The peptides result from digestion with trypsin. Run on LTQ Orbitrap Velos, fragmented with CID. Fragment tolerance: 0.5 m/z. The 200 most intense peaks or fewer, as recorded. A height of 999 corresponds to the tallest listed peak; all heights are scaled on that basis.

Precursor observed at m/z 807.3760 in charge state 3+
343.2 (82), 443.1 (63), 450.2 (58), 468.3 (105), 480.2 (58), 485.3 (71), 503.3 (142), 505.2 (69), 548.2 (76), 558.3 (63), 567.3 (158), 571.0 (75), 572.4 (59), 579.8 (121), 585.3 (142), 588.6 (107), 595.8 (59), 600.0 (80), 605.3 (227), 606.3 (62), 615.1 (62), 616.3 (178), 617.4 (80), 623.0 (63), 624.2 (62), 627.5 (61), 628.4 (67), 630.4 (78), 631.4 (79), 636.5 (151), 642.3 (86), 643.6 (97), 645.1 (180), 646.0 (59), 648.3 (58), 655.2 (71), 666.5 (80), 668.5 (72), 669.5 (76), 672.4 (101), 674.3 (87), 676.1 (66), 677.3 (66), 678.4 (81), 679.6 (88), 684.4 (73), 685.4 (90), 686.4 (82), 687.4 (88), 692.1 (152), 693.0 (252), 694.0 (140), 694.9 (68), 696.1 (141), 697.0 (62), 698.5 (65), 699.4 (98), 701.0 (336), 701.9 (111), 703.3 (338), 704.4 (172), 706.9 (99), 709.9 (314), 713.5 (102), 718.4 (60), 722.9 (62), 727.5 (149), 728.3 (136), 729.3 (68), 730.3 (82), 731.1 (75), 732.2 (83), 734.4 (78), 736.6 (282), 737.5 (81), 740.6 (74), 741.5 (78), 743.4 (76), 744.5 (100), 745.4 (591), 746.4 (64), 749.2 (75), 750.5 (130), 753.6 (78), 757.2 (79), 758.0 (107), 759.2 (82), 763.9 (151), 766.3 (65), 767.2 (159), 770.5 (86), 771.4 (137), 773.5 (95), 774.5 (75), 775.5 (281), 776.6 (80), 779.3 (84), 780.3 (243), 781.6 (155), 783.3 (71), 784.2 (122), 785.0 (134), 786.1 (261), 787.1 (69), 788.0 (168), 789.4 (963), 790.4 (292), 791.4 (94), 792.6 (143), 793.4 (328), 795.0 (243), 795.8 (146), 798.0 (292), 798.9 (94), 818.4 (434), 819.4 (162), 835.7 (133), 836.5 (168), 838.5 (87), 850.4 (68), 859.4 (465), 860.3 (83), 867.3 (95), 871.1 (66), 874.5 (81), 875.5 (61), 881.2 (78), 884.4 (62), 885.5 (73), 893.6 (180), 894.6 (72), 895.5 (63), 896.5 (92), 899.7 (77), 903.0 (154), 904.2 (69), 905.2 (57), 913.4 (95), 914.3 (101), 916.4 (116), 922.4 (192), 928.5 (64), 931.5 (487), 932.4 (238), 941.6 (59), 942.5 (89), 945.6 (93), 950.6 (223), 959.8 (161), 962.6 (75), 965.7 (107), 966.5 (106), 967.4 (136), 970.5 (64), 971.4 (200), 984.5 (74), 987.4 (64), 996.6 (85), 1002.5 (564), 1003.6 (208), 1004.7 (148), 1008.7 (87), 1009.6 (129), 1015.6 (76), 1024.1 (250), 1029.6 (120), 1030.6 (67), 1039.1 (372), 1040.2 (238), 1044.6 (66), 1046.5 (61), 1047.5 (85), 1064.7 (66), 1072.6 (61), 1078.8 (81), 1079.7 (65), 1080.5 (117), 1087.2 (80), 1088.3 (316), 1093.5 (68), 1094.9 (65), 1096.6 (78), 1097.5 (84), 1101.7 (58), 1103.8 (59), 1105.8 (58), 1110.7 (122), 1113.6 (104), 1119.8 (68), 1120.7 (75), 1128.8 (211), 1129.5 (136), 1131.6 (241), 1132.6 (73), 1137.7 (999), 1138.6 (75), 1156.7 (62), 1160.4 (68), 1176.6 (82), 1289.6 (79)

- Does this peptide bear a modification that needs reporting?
  Yes, record oxidation on M10.

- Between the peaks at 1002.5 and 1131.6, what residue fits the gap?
  Delta = 129.1; match: glutamate (E) (residue mass 129.0).

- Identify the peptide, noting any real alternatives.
  1. AENNENKNDM[Oxidation]LEALDSIEQVK (0.99)

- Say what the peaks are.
  503.3 = y(4) | 616.3 = y(5) | 703.3 = y(6) | 818.4 = y(7) | 931.5 = y(8) | 1002.5 = y(9) | 1131.6 = y(10) | 996.6 = y(17)++ | 1110.7 = y(19)++ | 558.3 = b(5) | 914.3 = b(8) | 1289.6 = b(11) | 709.9 = b(12)++ | 745.4 = b(13)++ | 859.4 = b(15)++ | 903.0 = b(16)++ | 1024.1 = b(18)++ | 1088.3 = b(19)++ | 1137.7 = b(20)++ | 485.3 = y(4)-H2O | 685.4 = y(6)-H2O | 913.4 = y(8)-H2O | 984.5 = y(9)-H2O | 655.2 = b(6)-NH3 | 701.0 = b(12)-H2O++ | 617.4 = y(5) M+1 | 704.4 = y(6) M+1 | 819.4 = y(7) M+1 | 932.4 = y(8) M+1 | 1003.6 = y(9) M+1 | 1132.6 = y(10) M+1

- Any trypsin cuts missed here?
  The number of missed sites is 1: after K7.

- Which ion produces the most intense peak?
  For m/z 1137.7, the assignment is b(20)++: the first 20 residues (AENNENKNDMLEALDSIEQV), charge 2+.

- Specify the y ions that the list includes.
  y4, y5, y6, y7, y8, y9, y10, y17 and y19.

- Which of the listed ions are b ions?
  b5, b8, b11, b12, b13, b15, b16, b18, b19 and b20.